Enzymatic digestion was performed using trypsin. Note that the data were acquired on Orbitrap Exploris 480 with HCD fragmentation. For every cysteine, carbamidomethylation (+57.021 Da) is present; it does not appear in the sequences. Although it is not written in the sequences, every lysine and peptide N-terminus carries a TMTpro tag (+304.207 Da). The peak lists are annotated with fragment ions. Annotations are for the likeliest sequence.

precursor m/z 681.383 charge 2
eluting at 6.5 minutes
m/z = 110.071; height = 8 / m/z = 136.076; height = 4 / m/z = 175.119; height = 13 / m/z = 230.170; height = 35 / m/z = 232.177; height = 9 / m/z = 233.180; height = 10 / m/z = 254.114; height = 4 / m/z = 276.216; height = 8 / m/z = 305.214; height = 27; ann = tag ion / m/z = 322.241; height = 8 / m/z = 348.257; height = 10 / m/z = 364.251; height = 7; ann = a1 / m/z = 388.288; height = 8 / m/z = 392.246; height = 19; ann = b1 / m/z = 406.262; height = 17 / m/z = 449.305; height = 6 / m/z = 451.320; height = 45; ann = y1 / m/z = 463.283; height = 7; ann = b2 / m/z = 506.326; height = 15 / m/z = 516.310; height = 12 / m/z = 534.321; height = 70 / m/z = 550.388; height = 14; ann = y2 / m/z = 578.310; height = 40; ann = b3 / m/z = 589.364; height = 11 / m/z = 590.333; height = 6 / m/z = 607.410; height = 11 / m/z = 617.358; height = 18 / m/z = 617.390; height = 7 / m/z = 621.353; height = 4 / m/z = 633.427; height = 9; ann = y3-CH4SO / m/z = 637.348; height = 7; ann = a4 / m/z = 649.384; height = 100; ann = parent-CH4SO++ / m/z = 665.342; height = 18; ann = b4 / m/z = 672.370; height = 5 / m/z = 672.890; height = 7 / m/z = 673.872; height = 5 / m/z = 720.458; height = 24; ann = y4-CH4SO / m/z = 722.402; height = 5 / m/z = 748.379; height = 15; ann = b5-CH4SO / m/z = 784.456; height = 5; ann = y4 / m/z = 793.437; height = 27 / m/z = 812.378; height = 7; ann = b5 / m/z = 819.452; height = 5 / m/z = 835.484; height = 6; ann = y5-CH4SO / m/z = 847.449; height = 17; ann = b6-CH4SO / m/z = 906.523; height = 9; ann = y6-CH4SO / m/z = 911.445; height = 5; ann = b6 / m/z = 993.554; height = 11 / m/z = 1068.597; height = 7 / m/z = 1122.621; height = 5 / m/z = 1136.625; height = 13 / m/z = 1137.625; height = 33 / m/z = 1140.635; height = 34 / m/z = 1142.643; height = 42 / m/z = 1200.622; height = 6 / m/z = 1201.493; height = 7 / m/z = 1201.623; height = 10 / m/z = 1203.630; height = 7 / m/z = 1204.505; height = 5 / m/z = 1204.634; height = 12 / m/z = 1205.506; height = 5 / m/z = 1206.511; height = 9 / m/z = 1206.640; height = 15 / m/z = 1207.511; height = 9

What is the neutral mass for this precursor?
Result 1360.751 Da; calc: (m/z − 1.00728) × 2.

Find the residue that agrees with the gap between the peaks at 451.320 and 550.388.
A residue mass of 99.068, that of valine (V), matches the observed gap of 99.068.

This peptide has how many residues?
The peptide is 7 residues long.

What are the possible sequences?
SADSM(ox)VK
Assignment confidence: very strong